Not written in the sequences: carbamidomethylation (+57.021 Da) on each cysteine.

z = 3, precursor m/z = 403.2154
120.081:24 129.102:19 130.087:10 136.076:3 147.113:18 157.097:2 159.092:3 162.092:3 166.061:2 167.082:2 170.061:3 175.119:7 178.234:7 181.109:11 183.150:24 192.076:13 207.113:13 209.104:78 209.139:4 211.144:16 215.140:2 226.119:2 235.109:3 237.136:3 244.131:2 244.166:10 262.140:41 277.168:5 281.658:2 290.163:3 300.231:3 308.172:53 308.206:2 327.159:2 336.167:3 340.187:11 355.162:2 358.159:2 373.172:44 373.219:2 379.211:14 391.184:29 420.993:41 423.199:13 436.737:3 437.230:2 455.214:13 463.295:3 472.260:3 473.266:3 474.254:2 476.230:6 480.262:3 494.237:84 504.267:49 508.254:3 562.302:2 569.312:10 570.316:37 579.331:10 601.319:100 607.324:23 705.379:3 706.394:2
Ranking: {"AHVADLPLEDK": 0.99}
Elemental formula: C53H86N14O18 | Monoisotopic mass: 1206.6245 Da | Precursor error: -0.1 ppm | Intensity explained: 73% | Backbone bonds with an ion: 9 of 10 | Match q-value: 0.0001 | Precursor neutral mass: 1206.624 Da | Order not shown by the fragments: A1-H2
What each peak is: 601.319 y5, 494.237 b5, 209.104 b2, 308.172 b3, 504.267 y4, 373.172 y3-H2O, 262.140 y2, 391.184 y3, 183.150 LP-CO internal, 607.324 b6, 129.102 y1-H2O, 147.113 y1, 211.144 LP internal, 379.211 b4, 455.214 PLED internal, 423.199 HVAD internal, 181.109 a2, 340.187 PLE internal, 130.087 y1-NH3, 476.230 b5-H2O, 209.139 HV-CO internal, 237.136 HV internal, 290.163 b3-H2O, 358.159 LED internal, 244.131 y2-H2O

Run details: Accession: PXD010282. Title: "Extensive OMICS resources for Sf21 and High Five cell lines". Organisms in this study: Spodoptera frugiperda and Trichoplusia ni. Experimental condition: strain: High Five; material: cells; extract: tryptic peptides, high pH reversed-phase prefractionated; method: MaxQuant Andromeda peak list, HCD FTMS. Cleavage enzyme: trypsin. Charge deconvolution was applied to those fragments whose charge was readable.